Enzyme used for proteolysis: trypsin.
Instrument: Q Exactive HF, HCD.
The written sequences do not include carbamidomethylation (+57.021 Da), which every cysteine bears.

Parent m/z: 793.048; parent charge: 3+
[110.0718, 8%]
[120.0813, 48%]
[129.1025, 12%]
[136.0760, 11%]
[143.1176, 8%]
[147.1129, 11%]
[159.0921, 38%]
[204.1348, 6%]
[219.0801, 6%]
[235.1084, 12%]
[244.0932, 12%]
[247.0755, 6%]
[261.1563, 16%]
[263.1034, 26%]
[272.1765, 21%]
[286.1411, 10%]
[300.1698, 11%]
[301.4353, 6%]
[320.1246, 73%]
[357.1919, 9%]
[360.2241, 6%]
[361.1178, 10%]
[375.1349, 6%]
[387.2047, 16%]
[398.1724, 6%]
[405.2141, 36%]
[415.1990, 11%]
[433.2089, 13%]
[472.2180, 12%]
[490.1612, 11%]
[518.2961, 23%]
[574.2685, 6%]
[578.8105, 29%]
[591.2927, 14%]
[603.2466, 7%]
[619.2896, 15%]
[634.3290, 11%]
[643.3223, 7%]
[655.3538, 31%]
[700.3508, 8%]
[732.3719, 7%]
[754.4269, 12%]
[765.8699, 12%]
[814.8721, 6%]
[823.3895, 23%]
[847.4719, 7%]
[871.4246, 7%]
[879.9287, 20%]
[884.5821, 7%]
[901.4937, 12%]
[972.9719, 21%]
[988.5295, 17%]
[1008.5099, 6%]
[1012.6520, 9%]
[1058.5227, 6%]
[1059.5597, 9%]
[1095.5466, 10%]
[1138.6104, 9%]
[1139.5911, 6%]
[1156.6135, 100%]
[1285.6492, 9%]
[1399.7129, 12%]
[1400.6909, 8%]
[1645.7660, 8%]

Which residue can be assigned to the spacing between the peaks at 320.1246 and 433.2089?
Gap of 113.0843 observed, consistent with residue mass 113.0841 for leucine or isoleucine (L/I).

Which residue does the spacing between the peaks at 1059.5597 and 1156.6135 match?
The difference is 97.0538, which corresponds to proline (P), residue mass 97.0528.

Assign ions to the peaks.
110.0718 imm. H; 120.0813 imm. F; 129.1025 y1-H2O; 147.1129 y1; 159.0921 imm. W; 204.1348 y2; 219.0801 int. DM-CO; 235.1084 a2; 244.0932 int. NE; 247.0755 int. DM; 261.1563 y3; 263.1034 b2; 272.1765 int. LW-CO; 286.1411 int. DGL; 300.1698 int. LW; 320.1246 b3; 357.1919 int. GLW; 360.2241 y4; 361.1178 int. DMN; 375.1349 int. MNE; 405.2141 a4; 415.1990 b4-H2O; 433.2089 b4; 472.2180 int. DGLW; 490.1612 int. DMNE; 518.2961 y6; 578.8105 y12++; 591.2927 a5; 619.2896 b5; 634.3290 y13-H2O++; 655.3538 y7; 700.3508 y14++; 732.3719 b6; 754.4269 y8; 765.8699 y15++; 814.8721 y16-NH3++; 823.3895 y16++; 871.4246 y17-NH3++; 879.9287 y17++; 901.4937 y9; 972.9719 y18++; 988.5295 y10; 1059.5597 y11; 1138.6104 y12-H2O; 1139.5911 y12-NH3; 1156.6135 y12; 1285.6492 y13; 1645.7660 y16

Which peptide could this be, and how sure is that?
FDGLWIDMNEPASFVHGTVGGK (prob. 0.99)

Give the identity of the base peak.
m/z 1156.6135 represents y12, namely the last 12 residues (PASFVHGTVGGK), charge 1+.

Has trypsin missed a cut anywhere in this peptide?
None were missed.

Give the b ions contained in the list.
b2, b3, b4, b5 and b6.

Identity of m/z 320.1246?
m/z 320.1246 is b3: the first 3 residues (FDG), charge 1+.